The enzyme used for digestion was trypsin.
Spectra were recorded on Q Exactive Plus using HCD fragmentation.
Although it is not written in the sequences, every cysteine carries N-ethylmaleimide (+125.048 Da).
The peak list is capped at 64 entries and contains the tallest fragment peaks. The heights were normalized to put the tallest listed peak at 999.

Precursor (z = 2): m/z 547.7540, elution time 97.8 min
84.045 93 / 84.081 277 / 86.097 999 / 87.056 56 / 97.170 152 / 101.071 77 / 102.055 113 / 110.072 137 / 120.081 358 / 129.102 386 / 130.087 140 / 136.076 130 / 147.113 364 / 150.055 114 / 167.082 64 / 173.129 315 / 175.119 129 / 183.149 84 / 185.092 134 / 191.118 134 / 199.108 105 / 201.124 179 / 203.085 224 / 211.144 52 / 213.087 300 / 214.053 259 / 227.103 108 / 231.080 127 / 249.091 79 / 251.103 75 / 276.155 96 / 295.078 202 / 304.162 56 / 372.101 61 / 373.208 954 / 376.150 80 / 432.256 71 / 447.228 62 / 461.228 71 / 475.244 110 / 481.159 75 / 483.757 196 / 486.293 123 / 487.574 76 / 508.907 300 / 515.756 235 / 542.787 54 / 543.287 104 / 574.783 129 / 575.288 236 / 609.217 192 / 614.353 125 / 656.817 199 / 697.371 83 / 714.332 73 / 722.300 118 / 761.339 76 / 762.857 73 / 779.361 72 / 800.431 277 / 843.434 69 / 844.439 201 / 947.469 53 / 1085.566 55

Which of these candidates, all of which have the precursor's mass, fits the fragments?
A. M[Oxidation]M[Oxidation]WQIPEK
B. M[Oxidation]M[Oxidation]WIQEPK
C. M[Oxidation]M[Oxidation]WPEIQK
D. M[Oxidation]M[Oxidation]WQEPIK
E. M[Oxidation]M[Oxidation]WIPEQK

Option A.

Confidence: 0.99
Assigned peaks:
- 86.097: L/I immonium
- 373.208: y3
- 129.102: y1-H2O
- 147.113: y1
- 800.431: y6
- 84.081: K-NH3 immonium
- 515.756: prec-CH4SO(2+)
- 295.078: b2
- 609.217: b4
- 130.087: y1-NH3
- 231.080: b2-CH4SO
- 614.353: y5
- 486.293: y4
- 722.300: b5
- 102.055: E immonium
- 276.155: y2
- 84.045: E-H2O immonium
- 101.071: Q immonium
- 481.159: b3
- 947.469: y7